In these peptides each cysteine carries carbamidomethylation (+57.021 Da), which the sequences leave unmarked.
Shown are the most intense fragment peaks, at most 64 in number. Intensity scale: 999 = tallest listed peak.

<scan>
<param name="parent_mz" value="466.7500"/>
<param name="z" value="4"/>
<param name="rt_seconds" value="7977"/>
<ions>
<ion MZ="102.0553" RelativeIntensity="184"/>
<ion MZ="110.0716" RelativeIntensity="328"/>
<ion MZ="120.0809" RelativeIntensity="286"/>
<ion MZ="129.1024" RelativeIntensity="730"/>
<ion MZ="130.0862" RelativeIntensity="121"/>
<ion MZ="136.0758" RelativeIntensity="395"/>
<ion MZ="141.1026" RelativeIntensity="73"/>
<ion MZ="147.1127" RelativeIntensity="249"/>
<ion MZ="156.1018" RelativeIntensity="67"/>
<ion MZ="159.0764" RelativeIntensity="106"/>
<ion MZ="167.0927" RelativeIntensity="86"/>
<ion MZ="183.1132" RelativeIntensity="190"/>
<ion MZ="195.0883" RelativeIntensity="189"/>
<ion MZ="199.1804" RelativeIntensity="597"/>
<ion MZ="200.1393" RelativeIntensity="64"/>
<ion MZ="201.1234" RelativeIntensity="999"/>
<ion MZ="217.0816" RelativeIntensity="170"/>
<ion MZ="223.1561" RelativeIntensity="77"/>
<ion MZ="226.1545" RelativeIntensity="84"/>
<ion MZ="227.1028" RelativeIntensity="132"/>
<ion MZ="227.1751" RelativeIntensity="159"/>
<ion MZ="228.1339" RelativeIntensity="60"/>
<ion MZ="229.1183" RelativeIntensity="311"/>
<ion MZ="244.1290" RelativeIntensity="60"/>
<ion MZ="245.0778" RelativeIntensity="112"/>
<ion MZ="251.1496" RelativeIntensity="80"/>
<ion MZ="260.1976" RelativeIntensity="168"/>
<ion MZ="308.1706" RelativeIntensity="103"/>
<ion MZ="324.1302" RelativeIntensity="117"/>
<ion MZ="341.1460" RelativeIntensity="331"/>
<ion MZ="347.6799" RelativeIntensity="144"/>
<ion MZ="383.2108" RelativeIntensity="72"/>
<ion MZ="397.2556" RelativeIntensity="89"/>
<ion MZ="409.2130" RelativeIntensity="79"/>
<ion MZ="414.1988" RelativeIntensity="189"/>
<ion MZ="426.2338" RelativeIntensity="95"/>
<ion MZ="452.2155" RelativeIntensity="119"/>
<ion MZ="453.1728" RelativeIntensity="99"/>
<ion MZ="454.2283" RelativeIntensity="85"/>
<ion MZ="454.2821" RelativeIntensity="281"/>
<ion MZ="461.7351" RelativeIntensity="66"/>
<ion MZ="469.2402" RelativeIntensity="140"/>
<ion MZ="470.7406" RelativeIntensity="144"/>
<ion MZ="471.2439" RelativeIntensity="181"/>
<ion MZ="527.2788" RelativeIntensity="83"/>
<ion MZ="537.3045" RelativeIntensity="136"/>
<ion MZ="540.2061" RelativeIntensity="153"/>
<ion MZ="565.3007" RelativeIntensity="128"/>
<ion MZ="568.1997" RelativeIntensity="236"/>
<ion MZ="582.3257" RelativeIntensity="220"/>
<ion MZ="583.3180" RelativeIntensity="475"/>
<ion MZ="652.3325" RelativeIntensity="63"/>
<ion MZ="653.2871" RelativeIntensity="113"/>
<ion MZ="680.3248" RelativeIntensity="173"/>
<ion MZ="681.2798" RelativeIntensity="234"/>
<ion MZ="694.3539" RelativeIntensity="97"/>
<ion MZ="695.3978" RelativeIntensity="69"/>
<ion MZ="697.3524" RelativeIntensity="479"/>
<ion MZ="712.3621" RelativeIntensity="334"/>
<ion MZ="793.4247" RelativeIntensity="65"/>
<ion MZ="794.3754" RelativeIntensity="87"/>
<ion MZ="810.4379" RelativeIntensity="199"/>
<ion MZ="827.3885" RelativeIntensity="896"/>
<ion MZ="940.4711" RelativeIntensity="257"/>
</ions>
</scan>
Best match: DLKPENILLDEEGHIK isolated at M+1 (90%)
Modified residues: none; Calculated monoisotopic mass: 1861.9785 Da; Bond coverage: 10 of 15; Measured neutral mass: 1862.971 Da (M+1 peak); Residues whose order the peaks leave open: D1-L2, K3-N6
Peak labels: 147.1127: y1; 260.1976: y2; 397.2556: y3; 454.2821: y4; 712.3621: y6; 827.3885: y7; 414.1988: y7++; 940.4711: y8; 470.7406: y8++; 527.2788: y9++; 229.1183: b2; 697.3524: b6; 810.4379: b7; 129.1024: y1-H2O; 130.0862: y1-NH3; 694.3539: y6-H2O; 347.6799: y6-H2O++; 461.7351: y8-H2O++; 565.3007: b5-H2O; 680.3248: b6-NH3; 201.1234: a2; 167.0927: internal GH-CO; 195.0883: internal GH; 199.1804: internal IL-CO; 200.1393: internal NI-CO; 217.0816: internal DE-CO; 223.1561: internal HI-CO; 226.1545: internal KP; 227.1028: internal PE; 227.1751: internal IL; 228.1339: internal NI; 245.0778: internal DE; 251.1496: internal HI; 308.1706: internal GHI; 324.1302: internal EGH; 341.1460: internal PEN; 453.1728: internal EEGH; 454.2283: internal PENI; 469.2402: internal KPEN; 471.2439: internal LLDE; 102.0553: imm. E; 110.0716: imm. H

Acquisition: The sample derives from Homo sapiens. Conditions of this sample: material: formalin-fixed paraffin-embedded tumor tissue; clinical group: diffuse large B-cell lymphoma; mixed: patient tumor and super-SILAC cell line standard; extract: tryptic peptides, strong anion exchange fractionation. Protein cleavage by trypsin. Acquired with HCD fragmentation.